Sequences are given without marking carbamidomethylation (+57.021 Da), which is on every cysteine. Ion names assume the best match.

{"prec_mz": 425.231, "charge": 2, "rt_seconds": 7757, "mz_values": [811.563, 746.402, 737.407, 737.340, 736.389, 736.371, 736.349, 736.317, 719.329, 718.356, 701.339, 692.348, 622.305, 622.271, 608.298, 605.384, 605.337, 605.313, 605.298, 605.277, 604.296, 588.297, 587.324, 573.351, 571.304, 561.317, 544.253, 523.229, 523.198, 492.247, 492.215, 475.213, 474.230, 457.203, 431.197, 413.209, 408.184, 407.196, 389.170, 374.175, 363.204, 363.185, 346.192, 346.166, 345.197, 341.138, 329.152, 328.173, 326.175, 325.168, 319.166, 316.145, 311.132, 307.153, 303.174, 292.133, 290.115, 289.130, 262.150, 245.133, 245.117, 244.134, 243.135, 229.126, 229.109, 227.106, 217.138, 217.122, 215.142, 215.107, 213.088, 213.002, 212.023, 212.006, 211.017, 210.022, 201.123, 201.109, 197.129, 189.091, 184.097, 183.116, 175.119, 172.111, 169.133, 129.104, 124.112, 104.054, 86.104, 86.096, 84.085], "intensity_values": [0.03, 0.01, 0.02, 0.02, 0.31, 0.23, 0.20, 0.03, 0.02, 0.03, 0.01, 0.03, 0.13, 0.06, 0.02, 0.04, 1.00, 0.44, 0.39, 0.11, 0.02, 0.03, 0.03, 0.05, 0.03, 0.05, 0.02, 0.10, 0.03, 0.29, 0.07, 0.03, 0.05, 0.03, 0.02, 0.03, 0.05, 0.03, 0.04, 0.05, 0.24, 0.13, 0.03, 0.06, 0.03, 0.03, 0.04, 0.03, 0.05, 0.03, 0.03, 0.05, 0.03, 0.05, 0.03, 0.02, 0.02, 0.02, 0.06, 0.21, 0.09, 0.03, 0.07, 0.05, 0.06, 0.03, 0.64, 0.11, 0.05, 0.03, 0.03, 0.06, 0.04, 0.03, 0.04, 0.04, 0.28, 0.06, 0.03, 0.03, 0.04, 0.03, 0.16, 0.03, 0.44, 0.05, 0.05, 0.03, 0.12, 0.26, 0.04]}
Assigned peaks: 175.119 (y1) | 262.150 (y2) | 363.204 (y3) | 492.247 (y4) | 605.337 (y5) | 303.174 (y5 2+) | 736.371 (y6) | 245.133 (b2) | 588.297 (b5) | 244.134 (y2-H2O) | 245.117 (y2-NH3) | 345.197 (y3-H2O) | 346.166 (y3-NH3) | 474.230 (y4-H2O) | 475.213 (y4-NH3) | 587.324 (y5-H2O) | 718.356 (y6-H2O) | 719.329 (y6-NH3) | 217.138 (a2) | 189.091 (internal TS) | 215.142 (internal LE-CO) | 243.135 (internal LE) | 374.175 (internal MLE) | 86.096 (Imm-L/I) | 104.054 (Imm-M)
Peptide: IMLETSR
Chance of being right: 0.99
Modifications: none
Calculated mass: 848.4426 Da
Cleavages seen: 6 of 6
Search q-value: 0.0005
Protein match: Cornifelin homolog (cnfn.4.L, A0A1L8FN62)
Residues: 9-15
Protein's organism: Xenopus laevis
Order not fixed by the main ion series: none

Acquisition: The sample analysed here came from Xenopus laevis. Proteome analysis of blastocoel fluid from Xenopus laevis embryos to identify secreted proteins, using sensitive nanoLC-MS/MS with miniaturized spray columns. Proteins were digested with trypsin.